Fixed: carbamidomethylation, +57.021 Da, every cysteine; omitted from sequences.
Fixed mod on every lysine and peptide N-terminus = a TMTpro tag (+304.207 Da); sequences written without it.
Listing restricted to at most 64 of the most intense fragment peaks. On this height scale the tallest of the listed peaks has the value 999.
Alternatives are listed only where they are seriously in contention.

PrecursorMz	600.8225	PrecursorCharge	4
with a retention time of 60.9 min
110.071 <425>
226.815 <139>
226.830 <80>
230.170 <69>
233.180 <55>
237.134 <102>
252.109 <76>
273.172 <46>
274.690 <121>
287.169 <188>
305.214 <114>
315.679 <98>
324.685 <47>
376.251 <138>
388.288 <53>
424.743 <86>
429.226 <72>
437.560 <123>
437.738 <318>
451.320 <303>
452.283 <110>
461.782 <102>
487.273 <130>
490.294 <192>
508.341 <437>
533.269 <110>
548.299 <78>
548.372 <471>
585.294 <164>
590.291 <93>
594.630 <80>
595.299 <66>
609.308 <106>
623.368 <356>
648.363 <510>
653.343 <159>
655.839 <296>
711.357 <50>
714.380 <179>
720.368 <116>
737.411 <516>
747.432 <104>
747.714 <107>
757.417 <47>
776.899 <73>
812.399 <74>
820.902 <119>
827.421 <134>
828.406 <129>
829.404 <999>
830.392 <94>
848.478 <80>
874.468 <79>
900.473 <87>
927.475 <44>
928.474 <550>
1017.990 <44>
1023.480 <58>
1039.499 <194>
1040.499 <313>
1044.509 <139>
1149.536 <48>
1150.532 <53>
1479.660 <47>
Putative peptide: ANTGVTLEPINSQNAPK with a calcium ion in place of two protons (+37.947 Da) (unlocalised) (confidence 0.90)
Fragment annotation:
648.363  b4
548.372  y2
451.320  y1
490.294  b2
376.251  b1
827.421  y12 2+
274.690  y2 2+
305.214  whole tag
747.432  b5
848.478  b6
776.899  y11 2+
711.357  y10-H2O 2+

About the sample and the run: Proteins were cut into peptides with trypsin. Instrument: Orbitrap Fusion Lumos.